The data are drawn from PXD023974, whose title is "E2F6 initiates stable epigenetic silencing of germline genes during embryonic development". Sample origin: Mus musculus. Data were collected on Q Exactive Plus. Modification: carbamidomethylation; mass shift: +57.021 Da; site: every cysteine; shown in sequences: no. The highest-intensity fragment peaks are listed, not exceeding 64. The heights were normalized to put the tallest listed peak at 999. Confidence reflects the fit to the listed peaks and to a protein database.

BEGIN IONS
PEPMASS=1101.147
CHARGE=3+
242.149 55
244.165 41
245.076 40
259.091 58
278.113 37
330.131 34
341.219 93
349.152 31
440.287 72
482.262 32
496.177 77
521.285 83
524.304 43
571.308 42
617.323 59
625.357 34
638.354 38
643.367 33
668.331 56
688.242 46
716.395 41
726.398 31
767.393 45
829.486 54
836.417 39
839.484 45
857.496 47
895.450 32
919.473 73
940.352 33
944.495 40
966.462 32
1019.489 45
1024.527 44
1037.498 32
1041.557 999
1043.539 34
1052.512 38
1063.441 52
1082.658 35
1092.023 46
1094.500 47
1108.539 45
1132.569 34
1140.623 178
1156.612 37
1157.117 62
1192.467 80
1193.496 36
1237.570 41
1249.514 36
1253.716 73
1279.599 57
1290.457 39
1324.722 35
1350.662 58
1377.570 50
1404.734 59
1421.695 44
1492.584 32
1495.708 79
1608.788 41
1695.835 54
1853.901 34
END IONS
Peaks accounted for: b2 242.149, internal DE 245.076, internal EE 259.091, internal EEA 330.131, b3 341.219, b4 440.287, y9 2+ 521.285, y5 617.323, b6-H3PO4 638.354, internal PDIVNE 668.331, y6 716.395, y7 829.486, y8 944.495, y9-NH3 1024.527, y9 1041.557, b9-H3PO4 1063.441, y10 1140.623, b10-H3PO4 1192.467, b11-H3PO4 1249.514, y11 1253.716, b10 1290.457, b13-H3PO4 1377.570, b14-H3PO4 1492.584
Possible identities:
1. LQVVS[Phospho]ES[Phospho]EEEGGADEEEALVPDIVNEVQK	very high
Modifications: phosphorylation on S5 and phosphorylation on S7
Theoretical neutral mass: 3300.4211 Da
Explained intensity: 56%
Bonds covered: 11 of 28
Source protein: U3 small nucleolar RNA-associated protein 14 homolog A (Utp14a, Q640M1)
Position in protein: 337-365